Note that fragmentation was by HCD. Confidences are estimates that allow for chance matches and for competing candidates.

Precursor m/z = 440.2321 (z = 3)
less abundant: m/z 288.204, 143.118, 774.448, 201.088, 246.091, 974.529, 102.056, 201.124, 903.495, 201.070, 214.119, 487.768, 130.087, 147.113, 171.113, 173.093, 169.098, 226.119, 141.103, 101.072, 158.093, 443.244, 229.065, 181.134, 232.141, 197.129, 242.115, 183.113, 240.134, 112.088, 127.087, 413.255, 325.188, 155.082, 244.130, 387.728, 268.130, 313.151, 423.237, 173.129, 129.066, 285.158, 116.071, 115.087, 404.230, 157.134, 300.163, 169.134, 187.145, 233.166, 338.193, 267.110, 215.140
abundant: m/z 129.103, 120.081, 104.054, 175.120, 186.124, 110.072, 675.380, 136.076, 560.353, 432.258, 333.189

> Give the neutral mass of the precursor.
1317.674 Da, where the mass equals 3 times (m/z − 1.00728).

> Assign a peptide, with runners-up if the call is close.
MNVAEVDKVTGR, very high, 99%

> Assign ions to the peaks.
102.056 → immonium E
104.054 → immonium M
112.088 → immonium R-NH3
158.093 → y1-NH3
175.120 → y1
229.065 → b2-NH3
232.141 → y2
246.091 → b2
285.158 → NVA internal
333.189 → y3
338.193 → y6 2+
387.728 → y7 2+
432.258 → y4
443.244 → y8-H2O 2+
487.768 → y9 2+
560.353 → y5
675.380 → y6
774.448 → y7
903.495 → y8
974.529 → y9

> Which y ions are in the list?
y1, y2, y3, y4, y5, y6, y7, y8 and y9.